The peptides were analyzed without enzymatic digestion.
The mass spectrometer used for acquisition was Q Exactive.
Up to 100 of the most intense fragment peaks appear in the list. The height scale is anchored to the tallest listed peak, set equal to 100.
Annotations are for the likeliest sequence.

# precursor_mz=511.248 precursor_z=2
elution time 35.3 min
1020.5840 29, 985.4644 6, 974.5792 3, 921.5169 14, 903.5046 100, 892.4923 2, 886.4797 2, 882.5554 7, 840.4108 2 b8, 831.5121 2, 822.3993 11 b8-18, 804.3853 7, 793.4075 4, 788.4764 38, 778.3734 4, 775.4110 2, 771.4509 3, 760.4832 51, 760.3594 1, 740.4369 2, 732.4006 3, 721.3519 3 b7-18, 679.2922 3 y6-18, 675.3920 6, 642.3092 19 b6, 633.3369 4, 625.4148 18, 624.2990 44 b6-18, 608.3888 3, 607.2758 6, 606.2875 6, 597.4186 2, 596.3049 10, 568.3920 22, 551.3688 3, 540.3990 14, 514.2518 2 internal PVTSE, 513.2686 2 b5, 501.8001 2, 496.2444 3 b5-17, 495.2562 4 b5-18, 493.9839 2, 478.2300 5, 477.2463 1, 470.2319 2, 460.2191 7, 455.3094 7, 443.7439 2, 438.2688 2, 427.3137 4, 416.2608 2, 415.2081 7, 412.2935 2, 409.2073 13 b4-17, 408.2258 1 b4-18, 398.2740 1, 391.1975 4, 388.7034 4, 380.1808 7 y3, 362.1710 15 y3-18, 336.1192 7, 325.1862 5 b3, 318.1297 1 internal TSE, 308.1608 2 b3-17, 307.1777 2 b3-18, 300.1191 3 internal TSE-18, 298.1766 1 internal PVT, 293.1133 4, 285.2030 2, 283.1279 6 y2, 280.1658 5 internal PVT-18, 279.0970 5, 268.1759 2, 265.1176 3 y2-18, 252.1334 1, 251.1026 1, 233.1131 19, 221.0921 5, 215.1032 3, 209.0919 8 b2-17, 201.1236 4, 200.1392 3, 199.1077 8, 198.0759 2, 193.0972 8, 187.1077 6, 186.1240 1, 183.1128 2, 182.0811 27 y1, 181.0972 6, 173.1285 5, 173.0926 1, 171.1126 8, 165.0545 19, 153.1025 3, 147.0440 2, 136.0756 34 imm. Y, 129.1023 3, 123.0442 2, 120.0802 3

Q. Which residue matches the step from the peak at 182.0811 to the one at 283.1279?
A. The gap comes to 101.0468. The residue that fits is threonine (T), residue mass 101.0477.

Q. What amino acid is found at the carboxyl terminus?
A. Tyrosine, i.e. Y.

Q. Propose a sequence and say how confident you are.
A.
* QPVTSEPTY: confident

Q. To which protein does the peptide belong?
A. Mediator of DNA damage checkpoint protein 1 (MDC1, Q14676), residues 1258 to 1266.